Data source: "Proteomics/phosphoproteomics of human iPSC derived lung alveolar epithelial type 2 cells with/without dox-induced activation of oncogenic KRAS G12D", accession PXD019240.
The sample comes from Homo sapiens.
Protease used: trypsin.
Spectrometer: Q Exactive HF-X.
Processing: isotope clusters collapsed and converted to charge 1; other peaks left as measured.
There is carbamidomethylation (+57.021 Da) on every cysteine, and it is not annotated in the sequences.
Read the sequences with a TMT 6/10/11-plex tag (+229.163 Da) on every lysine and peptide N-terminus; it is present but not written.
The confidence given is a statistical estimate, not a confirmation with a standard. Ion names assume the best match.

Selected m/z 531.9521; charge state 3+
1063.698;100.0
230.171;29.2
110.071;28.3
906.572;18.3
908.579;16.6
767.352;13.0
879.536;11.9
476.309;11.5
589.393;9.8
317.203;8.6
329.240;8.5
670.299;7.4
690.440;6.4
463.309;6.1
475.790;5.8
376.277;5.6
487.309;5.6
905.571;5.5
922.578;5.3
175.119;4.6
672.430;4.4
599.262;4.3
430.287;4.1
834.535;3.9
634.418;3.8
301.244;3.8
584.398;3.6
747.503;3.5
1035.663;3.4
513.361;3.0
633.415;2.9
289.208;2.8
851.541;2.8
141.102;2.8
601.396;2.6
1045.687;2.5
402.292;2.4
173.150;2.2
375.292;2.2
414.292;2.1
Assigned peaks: {"immonium H": 110.071, "y1": 175.119, "intact tag": 230.171, "a1": 301.244, "b1": 329.240, "b2": 476.309, "b3": 589.393, "y4": 599.262, "y5": 670.299, "b4-H2O": 672.430, "b4": 690.440, "y6": 767.352}
Rank 1: VFLTHPATCYR (99%)
Modified residues: only the fixed ones; Precursor error: +0.5 ppm; Explained intensity: 35%; Bonds covered: 8 of 10; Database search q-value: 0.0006; Taxon: Homo sapiens; Order not fixed by the main ion series: T8-Y10